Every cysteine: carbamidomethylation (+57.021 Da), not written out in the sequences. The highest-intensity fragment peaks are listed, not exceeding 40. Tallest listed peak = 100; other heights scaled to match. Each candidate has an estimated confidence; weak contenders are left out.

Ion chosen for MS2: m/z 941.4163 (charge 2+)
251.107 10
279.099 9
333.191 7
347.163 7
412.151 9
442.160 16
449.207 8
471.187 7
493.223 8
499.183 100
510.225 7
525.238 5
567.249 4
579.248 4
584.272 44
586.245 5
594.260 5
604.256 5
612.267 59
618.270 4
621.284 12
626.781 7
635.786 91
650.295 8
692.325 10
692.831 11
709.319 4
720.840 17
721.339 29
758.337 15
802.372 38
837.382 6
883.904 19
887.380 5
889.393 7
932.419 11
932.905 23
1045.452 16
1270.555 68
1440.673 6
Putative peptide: DYYGLPQGTEHQCWK, 99%
Mods: only the fixed ones | Chemical formula: C84H116N22O26S | Intensity explained: 90% | Backbone bonds with an ion: 12 of 14 | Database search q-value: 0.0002 | Peptide ends: one end was not made by the enzyme | Order not shown by the fragments: G8-T9, W14-K15
Ion assignments: 279.099 [b(2)+]; 333.191 [y(2)+]; 442.160 [b(3)+]; 471.187 [a(4)+]; 493.223 [y(3)+]; 499.183 [b(4)+]; 584.272 [a(5)+]; 594.260 [b(5)-H2O+]; 604.256 [y(4)-NH3+]; 612.267 [b(5)+]; 621.284 [y(4)+]; 626.781 [y(10)-H2O++]; 635.786 [y(10)++]; 650.295 [internal PQGTEH]; 692.325 [y(11)++]; 692.831 [y(11)++ iso1]; 709.319 [b(6)+]; 720.840 [y(12)++]; 721.339 [y(12)++ iso1]; 758.337 [y(5)+]; 802.372 [y(13)++]; 837.382 [b(7)+]; 883.904 [y(14)++]; 887.380 [y(6)+]; 932.419 [parent-H2O++]; 932.905 [parent-NH3++]; 1045.452 [y(8)+]; 1270.555 [y(10)+]; 1440.673 [y(12)+]

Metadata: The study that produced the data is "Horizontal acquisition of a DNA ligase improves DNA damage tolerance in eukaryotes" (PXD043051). The sample was obtained from Adineta vaga. Sample details: material: whole animal soluble protein extract. Enzyme: trypsin. Acquisition instrument: timsTOF Pro.